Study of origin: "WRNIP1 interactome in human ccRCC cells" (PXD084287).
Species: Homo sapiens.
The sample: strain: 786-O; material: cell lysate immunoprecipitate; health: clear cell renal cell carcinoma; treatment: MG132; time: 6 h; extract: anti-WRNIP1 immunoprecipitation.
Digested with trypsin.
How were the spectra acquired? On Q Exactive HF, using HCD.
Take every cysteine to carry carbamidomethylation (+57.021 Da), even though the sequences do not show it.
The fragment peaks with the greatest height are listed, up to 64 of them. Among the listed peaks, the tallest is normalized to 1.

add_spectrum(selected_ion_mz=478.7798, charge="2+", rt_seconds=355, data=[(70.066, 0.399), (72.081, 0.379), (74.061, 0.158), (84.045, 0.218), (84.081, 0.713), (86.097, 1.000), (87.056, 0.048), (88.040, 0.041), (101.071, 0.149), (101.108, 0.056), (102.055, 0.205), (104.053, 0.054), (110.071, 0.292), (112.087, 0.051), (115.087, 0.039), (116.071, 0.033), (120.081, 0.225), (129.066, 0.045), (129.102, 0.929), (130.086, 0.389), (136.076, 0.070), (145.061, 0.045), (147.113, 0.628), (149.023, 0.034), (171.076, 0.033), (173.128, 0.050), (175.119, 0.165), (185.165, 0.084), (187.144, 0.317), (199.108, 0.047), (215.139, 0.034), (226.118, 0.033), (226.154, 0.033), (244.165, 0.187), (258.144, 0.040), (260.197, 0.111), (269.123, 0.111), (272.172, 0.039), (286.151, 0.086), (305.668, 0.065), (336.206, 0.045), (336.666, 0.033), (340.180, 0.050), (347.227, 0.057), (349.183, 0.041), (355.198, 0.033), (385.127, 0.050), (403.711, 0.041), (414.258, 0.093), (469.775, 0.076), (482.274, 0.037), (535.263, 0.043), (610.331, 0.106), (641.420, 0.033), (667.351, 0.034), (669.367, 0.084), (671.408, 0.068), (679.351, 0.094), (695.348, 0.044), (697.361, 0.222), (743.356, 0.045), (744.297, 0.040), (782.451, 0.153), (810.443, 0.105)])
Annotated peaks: 147.113 is y1, 260.197 is y2, 347.227 is y3, 671.408 is y6, 336.206 is y6++, 414.258 is y7++, 286.151 is b2, 482.274 is b4, 610.331 is b5, 305.668 is b5++, 697.361 is b6, 349.183 is b6++, 810.443 is b7, 129.102 is y1-H2O, 130.086 is y1-NH3, 269.123 is b2-NH3, 679.351 is b6-H2O, 340.180 is b6-H2O++, 102.055 is a1, 669.367 is a6, 782.451 is a7, 469.775 is p-H2O++, 70.066 is imm. P, 72.081 is imm. V, 84.045 is imm. E-H2O, 84.081 is imm. K-NH3, 86.097 is imm. L/I, 101.071 is imm. Q, 101.108 is imm. K, 112.087 is imm. R-NH3
Call: ERPVQSLK (0.99)
Mods: none
Theoretical neutral mass: 955.5451 Da
Backbone bonds with an ion: 6 of 7
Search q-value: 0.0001
Source protein: Periphilin-1 (PPHLN1, Q8NEY8)
Measured neutral mass: 955.545 Da